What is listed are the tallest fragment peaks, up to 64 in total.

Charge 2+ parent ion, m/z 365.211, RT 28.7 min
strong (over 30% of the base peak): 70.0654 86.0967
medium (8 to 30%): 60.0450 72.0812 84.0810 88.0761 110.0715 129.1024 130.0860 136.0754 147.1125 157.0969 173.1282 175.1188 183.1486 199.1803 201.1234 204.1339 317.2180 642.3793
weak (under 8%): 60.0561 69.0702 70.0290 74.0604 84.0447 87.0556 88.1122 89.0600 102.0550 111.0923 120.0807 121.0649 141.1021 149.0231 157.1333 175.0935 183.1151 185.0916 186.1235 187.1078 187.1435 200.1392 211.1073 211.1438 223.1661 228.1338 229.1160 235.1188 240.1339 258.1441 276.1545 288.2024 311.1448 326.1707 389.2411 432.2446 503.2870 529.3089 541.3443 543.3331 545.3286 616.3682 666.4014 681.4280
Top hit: SPIDIGK - almost certain, 99%
Molecular formula: C32H56N8O11
Calculated mass: 728.4069 Da
Explained intensity: 59%
Bond coverage: 6 of 6
Annotation:
147.1125,y1+
204.1339,y2+
317.2180,y3+
432.2446,y4+
545.3286,y5+
642.3793,y6+
185.0916,b2+
129.1024,y1-H2O+
130.0860,y1-NH3+
186.1235,y2-H2O+
187.1078,y2-NH3+
60.0450,a1+
157.0969,a2+
183.1486,internal PI-CO
201.1234,internal ID-CO
211.1438,internal PI
229.1160,internal ID
326.1707,internal PID
70.0654,imm(P)
84.0810,imm(K-NH3)
86.0967,imm(L/I)

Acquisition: Organism of origin: Schistosoma mansoni. Proteins were subjected to digestion with trypsin.